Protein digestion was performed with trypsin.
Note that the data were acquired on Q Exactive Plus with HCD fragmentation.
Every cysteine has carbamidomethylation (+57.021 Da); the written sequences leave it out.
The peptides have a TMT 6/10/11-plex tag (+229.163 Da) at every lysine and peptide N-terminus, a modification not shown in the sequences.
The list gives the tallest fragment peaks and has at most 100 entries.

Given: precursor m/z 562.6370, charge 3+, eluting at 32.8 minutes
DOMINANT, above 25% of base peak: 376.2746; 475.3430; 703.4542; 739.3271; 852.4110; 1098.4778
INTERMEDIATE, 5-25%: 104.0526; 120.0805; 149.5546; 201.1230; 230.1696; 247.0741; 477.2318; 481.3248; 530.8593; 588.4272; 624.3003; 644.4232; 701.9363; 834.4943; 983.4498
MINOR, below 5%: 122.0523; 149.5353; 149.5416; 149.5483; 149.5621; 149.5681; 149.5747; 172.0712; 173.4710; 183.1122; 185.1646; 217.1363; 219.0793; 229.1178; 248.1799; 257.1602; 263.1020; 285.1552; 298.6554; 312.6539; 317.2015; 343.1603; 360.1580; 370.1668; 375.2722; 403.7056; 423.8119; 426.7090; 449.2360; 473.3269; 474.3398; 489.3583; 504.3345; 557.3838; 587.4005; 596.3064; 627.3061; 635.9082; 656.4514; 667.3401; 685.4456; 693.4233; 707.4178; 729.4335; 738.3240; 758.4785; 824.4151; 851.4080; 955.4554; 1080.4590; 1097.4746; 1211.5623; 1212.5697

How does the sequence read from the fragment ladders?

The precursor's neutral mass is 1684.889 Da, given m/z 562.6370 and charge 3+.

The y series is read from the C-terminus and starts from water plus a proton (19.018):
y1 376.2746: +357.2568 = K(+229.16)
y2 475.3430: +99.0684 = V
y3 588.4272: +113.0842 = L/I
y4 703.4542: +115.0270 = D
y5 834.4943: +131.0401 = M
Spacing between the final y ion and MH+: 851.40 = an unresolved gap

Beginning at a proton (1.007), read the b ions from the N-terminus:
b1 317.2015: +316.1942 = S with the terminal +229.16
b2 477.2318: +160.0303 = C(+57.02)
b3 624.3003: +147.0685 = F
b4 739.3271: +115.0268 = D
b5 852.4110: +113.0839 = L/I
b6 983.4498: +131.0388 = M
b7 1098.4778: +115.0280 = D
b8 1211.5623: +113.0845 = L/I
From the end of the b ladder to the whole peptide (MH+, less water): 456.32 = possibly K(+229.16) + V (order not shown)

matched_peptide = SCFDLMDIVK; calculated_mass = 1684.893 Da. The mass differences alone cannot distinguish L from I.

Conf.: 0.99
What each peak is:
- 739.3271: b4
- 475.3430: y2
- 376.2746: y1
- 852.4110: b5
- 1098.4778: b7
- 703.4542: y4
- 588.4272: y3
- 477.2318: b2
- 104.0526: M immonium
- 230.1696: intact tag
- 201.1230: internal DL-28
- 624.3003: b3
- 247.0741: internal MD
- 834.4943: y5
- 120.0805: F immonium
- 983.4498: b6
- 360.1580: internal DLM
- 229.1178: internal DL
- 824.4151: a5
- 263.1020: internal FD
- 317.2015: b1
- 596.3064: a3
- 955.4554: a6
- 685.4456: y4-18
- 1080.4590: b7-18
- 1212.5697: b8 isotope
- 1211.5623: b8
- 219.0793: internal MD-28
- 449.2360: a2